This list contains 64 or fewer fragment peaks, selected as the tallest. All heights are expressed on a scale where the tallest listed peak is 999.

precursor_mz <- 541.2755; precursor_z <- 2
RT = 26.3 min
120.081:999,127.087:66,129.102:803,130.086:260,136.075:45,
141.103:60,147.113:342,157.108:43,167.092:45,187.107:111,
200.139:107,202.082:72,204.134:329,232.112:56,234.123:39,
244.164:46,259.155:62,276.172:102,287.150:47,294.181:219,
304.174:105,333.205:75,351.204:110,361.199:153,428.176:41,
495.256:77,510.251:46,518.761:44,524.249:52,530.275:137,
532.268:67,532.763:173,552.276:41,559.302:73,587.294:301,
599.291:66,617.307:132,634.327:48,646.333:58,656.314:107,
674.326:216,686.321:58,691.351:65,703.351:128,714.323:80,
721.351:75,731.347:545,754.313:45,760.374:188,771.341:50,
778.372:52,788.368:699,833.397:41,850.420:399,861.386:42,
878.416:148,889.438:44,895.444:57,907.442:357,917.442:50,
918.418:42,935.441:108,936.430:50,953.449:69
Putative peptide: RFPE[Carbamidomethyl]SNFK
Confidence: tentative, 40%
Next best: [Carbamidomethyl]-RFPESNFK [doubtful, 25%]
Neutral mass: 1080.536 Da
Ions assigned, taking the likeliest candidate:
120.081 imm(F)
129.102 y1-H2O
130.086 y1-NH3
147.113 y1
202.082 int SN
276.172 y2-H2O
287.150 b2-NH3
294.181 y2
304.174 b2
495.256 y4
532.268 precursor-H2O++
532.763 precursor-NH3++
559.302 a4
587.294 b4
646.333 a5
656.314 b5-H2O
674.326 b5
760.374 a6
771.341 b6-NH3
778.372 y6
788.368 b6
907.442 a7
918.418 b7-NH3
935.441 b7

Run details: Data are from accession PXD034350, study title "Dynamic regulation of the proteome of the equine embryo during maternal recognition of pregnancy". The sample material stems from Equus caballus. The digest was prepared with trypsin. Recorded with HCD fragmentation (instrument: Q Exactive HF).